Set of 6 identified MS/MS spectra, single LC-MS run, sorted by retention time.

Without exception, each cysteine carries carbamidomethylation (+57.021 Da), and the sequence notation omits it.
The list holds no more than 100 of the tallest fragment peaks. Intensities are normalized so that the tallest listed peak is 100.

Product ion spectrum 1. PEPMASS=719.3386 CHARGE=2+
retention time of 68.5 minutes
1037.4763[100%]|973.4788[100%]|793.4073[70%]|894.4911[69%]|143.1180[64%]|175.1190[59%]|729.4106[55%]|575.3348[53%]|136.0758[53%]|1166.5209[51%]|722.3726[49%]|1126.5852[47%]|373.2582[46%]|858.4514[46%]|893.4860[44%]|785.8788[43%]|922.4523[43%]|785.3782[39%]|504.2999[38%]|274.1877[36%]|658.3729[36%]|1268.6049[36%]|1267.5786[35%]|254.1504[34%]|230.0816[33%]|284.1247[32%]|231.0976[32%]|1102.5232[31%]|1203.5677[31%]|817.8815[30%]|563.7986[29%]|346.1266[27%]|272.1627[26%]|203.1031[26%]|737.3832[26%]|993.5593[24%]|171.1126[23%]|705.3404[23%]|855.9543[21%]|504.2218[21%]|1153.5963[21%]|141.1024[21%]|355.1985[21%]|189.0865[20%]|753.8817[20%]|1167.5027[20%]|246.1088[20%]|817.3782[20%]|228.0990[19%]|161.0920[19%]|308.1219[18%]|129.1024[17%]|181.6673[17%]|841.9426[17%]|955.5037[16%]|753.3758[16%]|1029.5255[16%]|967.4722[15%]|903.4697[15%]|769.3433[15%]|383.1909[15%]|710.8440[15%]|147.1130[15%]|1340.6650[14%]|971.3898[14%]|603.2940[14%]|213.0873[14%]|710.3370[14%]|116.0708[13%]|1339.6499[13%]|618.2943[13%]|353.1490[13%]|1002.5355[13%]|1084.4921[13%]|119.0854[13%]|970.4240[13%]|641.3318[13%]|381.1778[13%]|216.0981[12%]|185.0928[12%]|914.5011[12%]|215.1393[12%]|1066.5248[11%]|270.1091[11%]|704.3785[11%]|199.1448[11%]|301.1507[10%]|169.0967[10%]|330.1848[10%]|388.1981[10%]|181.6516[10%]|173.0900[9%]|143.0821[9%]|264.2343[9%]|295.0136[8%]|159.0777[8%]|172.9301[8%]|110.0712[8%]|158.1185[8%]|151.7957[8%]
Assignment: GLTEDEAM[+15.9949]AMVVR (prob. 99%)
Peak assignments: 175.1190 = y1; 274.1877 = y2; 373.2582 = y3; 504.2999 = y4; 575.3348 = y5; 722.3726 = y6; 793.4073 = y7; 922.4523 = y8; 1037.4763 = y9; 1166.5209 = y10; 1267.5786 = y11; 171.1126 = b2; 272.1627 = b3; 658.3729 = y6-CH4SO; 705.3404 = y6-NH3; 729.4106 = y7-CH4SO; 858.4514 = y8-CH4SO; 973.4788 = y9-CH4SO; 1102.5232 = y10-CH4SO; 1203.5677 = y11-CH4SO; 254.1504 = b3-H2O; 383.1909 = b4-H2O; 143.1180 = a2; 710.3370 = precursor-H2O++; 330.1848 = internal MVV; 346.1266 = internal TED; 710.8440 = precursor-H2O++ isotope

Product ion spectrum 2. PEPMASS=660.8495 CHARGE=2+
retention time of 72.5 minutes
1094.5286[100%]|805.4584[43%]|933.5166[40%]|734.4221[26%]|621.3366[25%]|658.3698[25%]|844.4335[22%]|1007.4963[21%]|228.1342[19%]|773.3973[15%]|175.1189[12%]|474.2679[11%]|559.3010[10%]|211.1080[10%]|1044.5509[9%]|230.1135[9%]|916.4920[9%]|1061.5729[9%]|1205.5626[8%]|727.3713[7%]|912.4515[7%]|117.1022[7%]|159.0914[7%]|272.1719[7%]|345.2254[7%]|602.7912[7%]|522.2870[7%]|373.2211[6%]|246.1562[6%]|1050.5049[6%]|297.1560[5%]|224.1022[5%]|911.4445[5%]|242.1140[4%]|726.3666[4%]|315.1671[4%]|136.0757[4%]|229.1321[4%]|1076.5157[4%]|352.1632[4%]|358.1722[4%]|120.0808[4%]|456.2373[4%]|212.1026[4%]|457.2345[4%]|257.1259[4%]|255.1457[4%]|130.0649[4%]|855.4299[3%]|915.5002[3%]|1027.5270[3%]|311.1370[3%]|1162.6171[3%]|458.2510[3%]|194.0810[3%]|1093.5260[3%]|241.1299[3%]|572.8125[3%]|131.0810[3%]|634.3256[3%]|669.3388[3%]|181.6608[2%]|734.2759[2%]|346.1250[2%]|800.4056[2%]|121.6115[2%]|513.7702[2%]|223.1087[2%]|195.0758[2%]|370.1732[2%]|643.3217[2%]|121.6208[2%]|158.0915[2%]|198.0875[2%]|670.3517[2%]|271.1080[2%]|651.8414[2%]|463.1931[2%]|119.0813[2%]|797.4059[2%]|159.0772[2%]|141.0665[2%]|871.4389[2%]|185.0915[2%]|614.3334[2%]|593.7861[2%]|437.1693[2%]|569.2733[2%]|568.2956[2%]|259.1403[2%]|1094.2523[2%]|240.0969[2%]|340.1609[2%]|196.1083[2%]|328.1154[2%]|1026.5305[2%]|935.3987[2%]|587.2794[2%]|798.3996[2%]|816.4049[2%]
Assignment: GTTQQALFEVAR (prob. 99%)
Peak assignments: 175.1189 = y1; 246.1562 = y2; 345.2254 = y3; 474.2679 = y4; 621.3366 = y5; 734.4221 = y6; 805.4584 = y7; 933.5166 = y8; 1061.5729 = y9; 1162.6171 = y10; 159.0772 = b2; 587.2794 = b6; 158.0915 = y1-NH3; 229.1321 = y2-NH3; 915.5002 = y8-H2O; 916.4920 = y8-NH3; 1044.5509 = y9-NH3; 522.2870 = y9-H2O++; 572.8125 = y10-H2O++; 141.0665 = b2-H2O; 242.1140 = b3-H2O; 370.1732 = b4-H2O; 569.2733 = b6-H2O; 131.0810 = a2; 651.8414 = precursor-H2O++; 340.1609 = internal TQQ-H2O; 358.1722 = internal TQQ; 120.0808 = imm F
Probable co-eluting peptide: VQSYADVWTPR [z=2] - 228.1342 = b2; 272.1719 = y2; 315.1671 = b3; 373.2211 = y3; 559.3010 = y4; 658.3698 = y5; 773.3973 = y6; 844.4335 = y7; 1007.4963 = y8; 1094.5286 = y9

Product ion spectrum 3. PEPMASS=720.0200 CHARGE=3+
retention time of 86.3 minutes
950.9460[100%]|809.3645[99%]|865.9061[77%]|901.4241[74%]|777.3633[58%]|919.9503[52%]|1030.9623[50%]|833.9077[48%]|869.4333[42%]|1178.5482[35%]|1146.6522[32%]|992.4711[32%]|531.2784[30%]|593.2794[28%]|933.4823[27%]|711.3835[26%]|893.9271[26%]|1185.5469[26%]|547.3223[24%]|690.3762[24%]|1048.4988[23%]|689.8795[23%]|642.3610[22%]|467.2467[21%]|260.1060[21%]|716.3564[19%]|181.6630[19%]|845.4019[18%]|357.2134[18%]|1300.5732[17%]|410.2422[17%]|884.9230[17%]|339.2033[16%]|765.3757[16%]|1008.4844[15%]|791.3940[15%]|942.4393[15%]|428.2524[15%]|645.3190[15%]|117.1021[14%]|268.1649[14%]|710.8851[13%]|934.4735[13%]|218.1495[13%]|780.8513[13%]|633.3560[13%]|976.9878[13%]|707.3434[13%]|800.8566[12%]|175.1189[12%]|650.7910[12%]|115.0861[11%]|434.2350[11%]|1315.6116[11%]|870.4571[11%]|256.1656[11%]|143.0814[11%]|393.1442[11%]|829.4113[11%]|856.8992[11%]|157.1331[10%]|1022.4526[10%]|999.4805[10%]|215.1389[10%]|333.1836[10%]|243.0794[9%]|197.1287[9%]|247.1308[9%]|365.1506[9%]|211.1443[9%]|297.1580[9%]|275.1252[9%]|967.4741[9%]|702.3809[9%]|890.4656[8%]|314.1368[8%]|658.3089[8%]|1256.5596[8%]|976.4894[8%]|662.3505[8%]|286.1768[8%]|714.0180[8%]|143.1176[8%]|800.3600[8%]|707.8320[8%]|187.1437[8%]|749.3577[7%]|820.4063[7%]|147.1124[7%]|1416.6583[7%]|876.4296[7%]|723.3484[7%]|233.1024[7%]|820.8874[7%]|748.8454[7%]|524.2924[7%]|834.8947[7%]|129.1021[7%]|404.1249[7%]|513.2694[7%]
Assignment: AALTALGM[+15.9949]LDHQEEDLTTGR (prob. 99%)
Peak assignments: 175.1189 = y1; 333.1836 = y3; 434.2350 = y4; 547.3223 = y5; 662.3505 = y6; 791.3940 = y7; 1048.4988 = y9; 1185.5469 = y10; 593.2794 = y10++; 1300.5732 = y11; 650.7910 = y11++; 707.3434 = y12++; 780.8513 = y13++; 809.3645 = y14++; 865.9061 = y15++; 901.4241 = y16++; 1008.4844 = y18++; 143.0814 = b2; 256.1656 = b3; 357.2134 = b4; 428.2524 = b5; 748.8454 = b14++; 992.4711 = b19++; 645.3190 = y6-NH3; 777.3633 = y14-CH4SO++; 800.3600 = y14-H2O++; 800.8566 = y14-NH3++; 833.9077 = y15-CH4SO++; 856.8992 = y15-H2O++; 976.4894 = y18-CH4SO++; 999.4805 = y18-H2O++; 339.2033 = b4-H2O; 410.2422 = b5-H2O; 115.0861 = a2; 714.0180 = precursor-H2O+++; 268.1649 = internal ALT-H2O; 286.1768 = internal ALT; 976.9878 = y18-CH4SO++ isotope
Probable co-eluting peptide: VCNEQLTHWFEANPTDAK [z=3] - 147.1124 = y1; 218.1495 = y2; 260.1060 = b2; 531.2784 = y5; 716.3564 = y7; 845.4019 = y8; 1178.5482 = y10; 1315.6116 = y11; 1416.6583 = y12

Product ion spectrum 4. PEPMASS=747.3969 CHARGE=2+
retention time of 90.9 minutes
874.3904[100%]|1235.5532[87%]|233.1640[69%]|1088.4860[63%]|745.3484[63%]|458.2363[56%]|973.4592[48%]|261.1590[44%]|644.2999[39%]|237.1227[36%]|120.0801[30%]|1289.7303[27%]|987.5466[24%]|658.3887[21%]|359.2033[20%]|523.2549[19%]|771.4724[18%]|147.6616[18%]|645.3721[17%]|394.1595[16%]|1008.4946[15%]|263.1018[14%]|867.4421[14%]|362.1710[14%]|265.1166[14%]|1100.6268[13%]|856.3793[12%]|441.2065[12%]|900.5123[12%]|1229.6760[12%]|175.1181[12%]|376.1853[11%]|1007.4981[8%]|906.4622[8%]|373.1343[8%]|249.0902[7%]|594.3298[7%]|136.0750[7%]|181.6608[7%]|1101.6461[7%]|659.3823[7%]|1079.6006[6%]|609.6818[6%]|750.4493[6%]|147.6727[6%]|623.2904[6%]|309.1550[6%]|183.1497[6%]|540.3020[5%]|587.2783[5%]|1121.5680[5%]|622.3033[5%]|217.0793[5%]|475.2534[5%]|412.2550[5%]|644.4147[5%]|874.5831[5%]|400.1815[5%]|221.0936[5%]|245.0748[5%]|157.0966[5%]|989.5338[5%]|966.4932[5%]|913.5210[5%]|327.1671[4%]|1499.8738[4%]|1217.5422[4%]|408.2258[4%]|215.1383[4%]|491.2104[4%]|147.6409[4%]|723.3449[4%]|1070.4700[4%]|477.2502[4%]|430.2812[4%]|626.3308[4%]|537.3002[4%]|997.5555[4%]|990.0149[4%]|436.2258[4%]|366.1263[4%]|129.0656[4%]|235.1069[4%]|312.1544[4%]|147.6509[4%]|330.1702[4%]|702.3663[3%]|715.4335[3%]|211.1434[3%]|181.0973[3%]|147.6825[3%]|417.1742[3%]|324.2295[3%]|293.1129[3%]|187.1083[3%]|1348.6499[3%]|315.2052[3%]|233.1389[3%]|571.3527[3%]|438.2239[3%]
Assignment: TYELSEISIVPSR (prob. 99%)
Peak assignments: 175.1181 = y1; 359.2033 = y3; 571.3527 = y5; 658.3887 = y6; 771.4724 = y7; 900.5123 = y8; 987.5466 = y9; 1100.6268 = y10; 1229.6760 = y11; 265.1166 = b2; 394.1595 = b3; 237.1227 = a2; 136.0750 = imm Y
Probable co-eluting peptide: FLFDVETGEPGER [z=2] - 261.1590 = b2; 408.2258 = b3; 458.2363 = y4; 523.2549 = b4; 587.2783 = y5; 644.2999 = y6; 745.3484 = y7; 874.3904 = y8; 973.4592 = y9; 1088.4860 = y10; 1235.5532 = y11

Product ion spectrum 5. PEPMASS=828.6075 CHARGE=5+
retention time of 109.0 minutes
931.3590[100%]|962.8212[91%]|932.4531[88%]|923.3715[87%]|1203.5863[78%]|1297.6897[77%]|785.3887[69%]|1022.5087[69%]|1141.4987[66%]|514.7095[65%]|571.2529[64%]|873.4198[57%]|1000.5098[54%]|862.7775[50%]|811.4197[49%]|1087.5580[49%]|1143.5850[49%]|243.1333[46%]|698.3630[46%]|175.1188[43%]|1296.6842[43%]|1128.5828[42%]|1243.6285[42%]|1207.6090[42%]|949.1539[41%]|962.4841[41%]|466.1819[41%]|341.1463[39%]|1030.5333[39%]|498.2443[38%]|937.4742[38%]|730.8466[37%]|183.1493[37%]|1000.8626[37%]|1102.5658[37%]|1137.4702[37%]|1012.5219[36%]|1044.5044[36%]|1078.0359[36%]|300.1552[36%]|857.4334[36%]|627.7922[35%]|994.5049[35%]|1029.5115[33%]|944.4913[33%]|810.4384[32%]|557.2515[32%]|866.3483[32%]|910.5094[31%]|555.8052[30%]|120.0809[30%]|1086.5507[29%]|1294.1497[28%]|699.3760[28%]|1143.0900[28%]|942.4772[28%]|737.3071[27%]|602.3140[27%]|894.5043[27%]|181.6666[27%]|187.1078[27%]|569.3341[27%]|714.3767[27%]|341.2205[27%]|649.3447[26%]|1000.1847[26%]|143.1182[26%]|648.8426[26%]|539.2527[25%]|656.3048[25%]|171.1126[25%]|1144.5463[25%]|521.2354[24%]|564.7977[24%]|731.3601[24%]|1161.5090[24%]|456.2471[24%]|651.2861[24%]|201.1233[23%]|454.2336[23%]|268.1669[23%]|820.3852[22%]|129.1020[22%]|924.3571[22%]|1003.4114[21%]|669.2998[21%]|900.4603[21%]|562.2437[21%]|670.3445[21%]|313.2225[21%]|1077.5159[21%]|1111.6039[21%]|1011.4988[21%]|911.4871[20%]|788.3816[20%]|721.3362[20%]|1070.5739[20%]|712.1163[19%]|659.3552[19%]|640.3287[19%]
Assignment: GASHTSQM[+15.9949]DPLLGELTAELQGIKPTSPTCGIFSTVHEGR (prob. 99%)
Peak assignments: 175.1188 = y1; 498.2443 = y4; 698.3630 = y6; 785.3887 = y7; 932.4531 = y8; 1102.5658 = y10; 730.8466 = y13++; 873.4198 = y16++; 937.4742 = y17++; 1022.5087 = y19++; 1086.5507 = y20++; 1143.0900 = y21++; 1207.6090 = y22++; 862.7775 = y24+++; 900.4603 = y25+++; 962.4841 = y27+++; 1000.1847 = y28+++; 669.2998 = b7; 931.3590 = b9; 466.1819 = b9++; 514.7095 = b10++; 1141.4987 = b11; 571.2529 = b11++; 627.7922 = b12++; 656.3048 = b13++; 1078.0359 = y20-NH3++; 651.2861 = b7-H2O; 562.2437 = b11-H2O++; 300.1552 = internal LGE; 120.0809 = imm F; 962.8212 = y27+++ isotope; 1143.5850 = y21++ isotope

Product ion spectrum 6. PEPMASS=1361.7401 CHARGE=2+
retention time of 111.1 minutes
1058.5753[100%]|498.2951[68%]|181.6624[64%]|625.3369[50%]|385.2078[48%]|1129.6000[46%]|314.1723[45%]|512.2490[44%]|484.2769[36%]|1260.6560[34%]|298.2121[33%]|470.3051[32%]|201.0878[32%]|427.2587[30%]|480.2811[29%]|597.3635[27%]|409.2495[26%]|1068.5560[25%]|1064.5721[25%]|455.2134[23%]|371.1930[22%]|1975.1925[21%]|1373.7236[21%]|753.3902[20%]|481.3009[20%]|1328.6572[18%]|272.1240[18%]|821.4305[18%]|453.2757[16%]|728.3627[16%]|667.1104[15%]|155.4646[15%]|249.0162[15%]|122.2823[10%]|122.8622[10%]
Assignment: EALLAVPGSAAQIQLMAPLDESSVIAK (prob. 90%)
Peak assignments: 1058.5753 = y10; 1260.6560 = y12; 201.0878 = b2; 314.1723 = b3; 427.2587 = b4; 498.2951 = b5; 597.3635 = b6; 409.2495 = b4-H2O; 480.2811 = b5-H2O; 298.2121 = internal ALL; 455.2134 = internal PLDE; 512.2490 = internal PGSAAQ

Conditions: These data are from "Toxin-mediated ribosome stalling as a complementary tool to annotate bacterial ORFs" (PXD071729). Sample source (organism): Mycobacterium tuberculosis H37Rv. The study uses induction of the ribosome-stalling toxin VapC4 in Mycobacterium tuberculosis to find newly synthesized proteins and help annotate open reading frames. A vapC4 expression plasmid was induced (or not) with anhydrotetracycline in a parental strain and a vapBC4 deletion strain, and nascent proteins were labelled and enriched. Enzymatic digestion was performed using trypsin. Instrument used: Orbitrap Eclipse.